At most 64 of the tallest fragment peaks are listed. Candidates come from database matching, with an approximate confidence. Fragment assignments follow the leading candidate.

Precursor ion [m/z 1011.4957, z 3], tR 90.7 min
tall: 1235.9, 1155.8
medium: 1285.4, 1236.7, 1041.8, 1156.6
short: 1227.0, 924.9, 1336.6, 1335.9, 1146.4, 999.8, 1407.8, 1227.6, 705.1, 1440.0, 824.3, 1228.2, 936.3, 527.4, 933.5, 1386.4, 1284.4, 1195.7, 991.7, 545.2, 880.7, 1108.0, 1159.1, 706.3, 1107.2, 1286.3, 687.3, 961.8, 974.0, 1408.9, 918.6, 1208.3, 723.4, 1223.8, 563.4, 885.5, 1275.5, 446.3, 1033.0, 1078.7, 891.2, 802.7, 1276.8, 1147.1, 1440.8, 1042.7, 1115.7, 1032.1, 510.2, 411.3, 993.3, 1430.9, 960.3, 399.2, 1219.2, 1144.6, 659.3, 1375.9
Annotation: y10 = 1195.7, y12 +PD = 1407.8, y15^2+ +R(+10)PV = 885.5, y16^2+ +T = 936.3, y18^2+ +PN = 1041.8, y19^2+ +M = 1107.2, y20^2+ +P = 1155.8, y21^2+ +C(cam) = 1235.9, y22^2+ +V = 1285.4, y23^2+ +T = 1335.9, y24^2+ +T = 1386.4, b6 = 563.4, b7 +C(cam) = 723.4, b6-H2O = 545.2, b9-H2O = 933.5, y21-H2O^2+ or y21-NH3^2+ = 1227.0, y12 13C = 1408.9
Interpretation: GGFTTVC(cam)PMPNTR(+10)PVPDSVEHFEALQK(+8)
Conf.: very strong, 99%
Modified residues: carbamidomethylation on C7, a heavy SILAC label on R13 and a heavy SILAC label on K27
Elemental formula: C120[13C]12H204N30[15N]6O41S2
Precursor error: +0.1 ppm
Cleavages seen: 11 of 26
Protein match: Dihydroorotase (pyrC, P65905)
Protein positions: 82-108
Taxon: Staphylococcus aureus
Residues whose order the peaks leave open: G1-F3, P10-N11, R13-V15, P16-D17, S18-K27

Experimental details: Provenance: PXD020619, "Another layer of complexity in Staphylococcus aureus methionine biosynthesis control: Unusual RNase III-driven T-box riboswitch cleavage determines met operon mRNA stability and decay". Sample species: Staphylococcus aureus subsp. aureus str. Newman. The digesting enzyme was trypsin. Note that fragmentation was by CID. Fragment m/z values are accurate only to about 0.5.